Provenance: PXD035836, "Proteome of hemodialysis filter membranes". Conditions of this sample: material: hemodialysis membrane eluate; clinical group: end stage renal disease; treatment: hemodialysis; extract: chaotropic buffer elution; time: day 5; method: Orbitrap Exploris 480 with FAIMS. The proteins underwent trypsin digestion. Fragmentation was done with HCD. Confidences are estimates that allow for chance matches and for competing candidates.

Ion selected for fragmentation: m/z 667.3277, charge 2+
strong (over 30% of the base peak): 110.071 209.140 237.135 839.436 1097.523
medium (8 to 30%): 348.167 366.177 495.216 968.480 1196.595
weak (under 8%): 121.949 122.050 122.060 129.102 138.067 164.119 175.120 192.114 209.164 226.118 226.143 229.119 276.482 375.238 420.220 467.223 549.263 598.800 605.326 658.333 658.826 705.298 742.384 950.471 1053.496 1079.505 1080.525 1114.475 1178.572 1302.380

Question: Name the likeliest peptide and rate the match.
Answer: HVEEPHTETVR [0.99]

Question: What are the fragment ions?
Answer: 110.071 is imm. H | 175.120 is y1 | 209.140 is a2 | 229.119 is internal VE | 237.135 is b2 | 348.167 is b3-H2O | 366.177 is b3 | 375.238 is y3 | 420.220 is y7 2+ | 467.223 is a4 | 495.216 is b4 | 549.263 is y9 2+ | 598.800 is y10 2+ | 605.326 is y5 | 742.384 is y6 | 839.436 is y7 | 950.471 is y8-H2O | 968.480 is y8 | 1079.505 is y9-H2O | 1097.523 is y9 | 1178.572 is y10-H2O | 1196.595 is y10

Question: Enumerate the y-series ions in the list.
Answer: y1, y3, y5, y6, y7, y8, y9 and y10.